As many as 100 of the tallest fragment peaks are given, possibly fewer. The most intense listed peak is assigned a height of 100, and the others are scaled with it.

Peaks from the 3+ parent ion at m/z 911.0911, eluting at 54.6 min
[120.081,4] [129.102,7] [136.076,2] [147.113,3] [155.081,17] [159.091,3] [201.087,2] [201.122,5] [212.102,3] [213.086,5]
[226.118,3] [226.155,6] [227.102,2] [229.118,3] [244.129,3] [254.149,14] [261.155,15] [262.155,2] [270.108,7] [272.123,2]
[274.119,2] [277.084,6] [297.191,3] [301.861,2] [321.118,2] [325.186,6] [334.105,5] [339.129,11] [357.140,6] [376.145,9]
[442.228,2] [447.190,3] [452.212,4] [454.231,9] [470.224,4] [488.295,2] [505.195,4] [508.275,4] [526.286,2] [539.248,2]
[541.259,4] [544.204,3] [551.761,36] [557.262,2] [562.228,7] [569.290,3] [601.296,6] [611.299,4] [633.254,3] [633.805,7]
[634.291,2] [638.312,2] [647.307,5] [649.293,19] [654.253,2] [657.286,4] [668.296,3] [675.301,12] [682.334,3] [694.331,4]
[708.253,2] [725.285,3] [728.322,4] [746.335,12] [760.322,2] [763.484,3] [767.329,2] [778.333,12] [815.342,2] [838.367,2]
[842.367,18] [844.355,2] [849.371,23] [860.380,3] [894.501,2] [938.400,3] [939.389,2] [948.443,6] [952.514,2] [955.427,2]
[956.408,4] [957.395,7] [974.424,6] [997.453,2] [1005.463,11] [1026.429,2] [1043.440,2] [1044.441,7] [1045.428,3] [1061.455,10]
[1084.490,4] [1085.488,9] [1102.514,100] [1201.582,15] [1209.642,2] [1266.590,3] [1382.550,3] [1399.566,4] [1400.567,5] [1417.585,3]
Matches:
1) DLM(+15.99)EGLANNSPDGSIVPGVAESWDNK (99%)
Modified residues: oxidation on M3
Chemical formula: C115H179N31O44S
Theoretical neutral mass: 2730.2443 Da
Intensity explained: 75%
Backbone bonds with an ion: 17 of 25
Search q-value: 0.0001
Precursor neutral mass: 2730.251 Da
Fragment annotation: [(129.102, "y1-H2O"), (147.113, "y1"), (155.081, "int(PG)"), (159.091, "immonium W"), (201.087, "int(AE)"), (201.122, "a2"), (213.086, "int(PD)"), (229.118, "b2"), (244.129, "y2-NH3"), (254.149, "int(VPG)"), (261.155, "y2"), (270.108, "int(PDG)"), (274.119, "int(SW)"), (277.084, "int(M(+15.99)E)"), (325.186, "int(PGVA)"), (334.105, "int(M(+15.99)EG)"), (357.140, "int(SPDG)"), (447.190, "int(LM(+15.99)EG)"), (454.231, "int(PGVAE)"), (470.224, "int(PDGSI)"), (505.195, "b4"), (541.259, "int(PGVAES)"), (544.204, "b5-H2O"), (551.761, "y10++"), (569.290, "int(PDGSIV)"), (601.296, "y11++"), (611.299, "b6-CH4SO"), (647.307, "a6"), (649.293, "y5"), (657.286, "b6-H2O"), (675.301, "b6"), (728.322, "b7-H2O"), (746.335, "b7"), (760.322, "y6-H2O"), (778.333, "y6"), (842.367, "b8-H2O"), (849.371, "y7"), (860.380, "b8"), (948.443, "y8"), (956.408, "b9-H2O"), (957.395, "b9-NH3"), (974.424, "b9"), (997.453, "b10-CH4SO"), (1005.463, "y9"), (1043.440, "b10-H2O"), (1061.455, "b10"), (1085.488, "y10-NH3"), (1102.514, "y10"), (1201.582, "y11"), (1399.566, "b14-H2O"), (1400.567, "b14-NH3"), (1417.585, "b14")]

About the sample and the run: Digestion: trypsin. Run on Q Exactive, fragmented with HCD.